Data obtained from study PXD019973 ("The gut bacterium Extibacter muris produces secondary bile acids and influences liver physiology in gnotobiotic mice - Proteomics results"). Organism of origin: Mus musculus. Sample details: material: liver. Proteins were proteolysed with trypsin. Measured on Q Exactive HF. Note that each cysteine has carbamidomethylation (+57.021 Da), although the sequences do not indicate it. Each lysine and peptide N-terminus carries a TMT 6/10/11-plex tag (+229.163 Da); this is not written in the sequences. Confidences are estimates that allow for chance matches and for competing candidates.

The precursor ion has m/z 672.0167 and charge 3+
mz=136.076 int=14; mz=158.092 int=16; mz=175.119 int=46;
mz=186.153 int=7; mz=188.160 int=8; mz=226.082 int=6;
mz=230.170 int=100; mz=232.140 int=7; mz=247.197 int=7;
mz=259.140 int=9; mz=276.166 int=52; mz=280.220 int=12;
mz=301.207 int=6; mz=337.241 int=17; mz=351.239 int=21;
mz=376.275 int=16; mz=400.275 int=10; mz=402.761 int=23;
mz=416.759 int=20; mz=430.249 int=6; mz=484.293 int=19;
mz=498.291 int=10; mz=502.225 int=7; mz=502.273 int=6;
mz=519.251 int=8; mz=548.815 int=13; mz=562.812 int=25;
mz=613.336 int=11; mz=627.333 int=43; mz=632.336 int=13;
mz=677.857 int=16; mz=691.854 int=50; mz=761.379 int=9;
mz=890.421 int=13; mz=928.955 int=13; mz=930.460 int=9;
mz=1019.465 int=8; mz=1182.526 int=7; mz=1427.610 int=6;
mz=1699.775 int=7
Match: KNMYEEEINETR
Probability: 0.99
Alternatives: none found
Modifications: only the fixed ones; Molecular formula: C80[13C]8H142N20[15N]2O29S; Calculated mass: 2013.0243 Da; Explained intensity: 69%; Source protein: Lamin-B1 (Lmnb1, P14733); Order taken from the database: N9-E10
Fragment matches: immonium Y 136.076 | y1-NH3 158.092 | y1 175.119 | cleaved tag 230.170 | y2-NH3 259.140 | y2 276.166 | b2++ 351.239 | b3++ 416.759 | b4++ 498.291 | y4-NH3 502.225 | y4 519.251 | b5++ 562.812 | b6++ 627.333 | y5 632.336 | b7++ 691.854 | y6 761.379 | y7 890.421 | y8 1019.465 | y9 1182.526 | y11 1427.610